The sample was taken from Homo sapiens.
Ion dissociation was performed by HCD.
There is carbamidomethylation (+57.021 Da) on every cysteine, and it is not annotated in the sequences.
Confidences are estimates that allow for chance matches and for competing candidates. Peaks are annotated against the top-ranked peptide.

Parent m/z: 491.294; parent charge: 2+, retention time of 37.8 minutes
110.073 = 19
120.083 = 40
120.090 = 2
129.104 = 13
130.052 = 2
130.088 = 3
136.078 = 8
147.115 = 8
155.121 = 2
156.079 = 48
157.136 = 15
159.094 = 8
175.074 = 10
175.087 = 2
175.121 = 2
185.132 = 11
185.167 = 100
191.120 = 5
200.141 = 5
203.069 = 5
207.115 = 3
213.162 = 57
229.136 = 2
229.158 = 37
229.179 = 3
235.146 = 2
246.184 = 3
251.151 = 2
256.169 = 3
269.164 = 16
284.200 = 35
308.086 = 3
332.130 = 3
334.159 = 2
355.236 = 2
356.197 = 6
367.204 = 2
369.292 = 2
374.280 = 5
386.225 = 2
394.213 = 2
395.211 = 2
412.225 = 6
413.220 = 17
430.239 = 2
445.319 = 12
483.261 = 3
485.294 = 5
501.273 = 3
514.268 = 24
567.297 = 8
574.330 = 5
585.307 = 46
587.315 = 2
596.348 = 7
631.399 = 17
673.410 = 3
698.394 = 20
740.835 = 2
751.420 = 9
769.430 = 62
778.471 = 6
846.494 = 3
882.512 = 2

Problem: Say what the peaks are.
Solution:
  156.08 y1 +H
  269.16 y2 +L
  356.20 y3 +S
  413.22 y4 +G
  514.27 y5 +T
  585.31 y6 +A
  698.39 y7 +I
  769.43 y8 +A
  882.51 y9 +I
  213.16 b2 +VI
  284.20 b3 +A
  251.15 y2-18
  395.21 y4-18
  567.30 y6-18
  751.42 y8-18
  185.17 a2
  157.14 internal-IA-28
  185.13 internal-IA
  256.17 internal-AIA
  110.07 immonium H

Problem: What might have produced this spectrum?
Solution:
* VIAIATGSLH, confident, 99%

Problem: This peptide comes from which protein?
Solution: E3 ubiquitin-protein ligase HERC2 (HERC2, O95714), residues 4251 to 4260.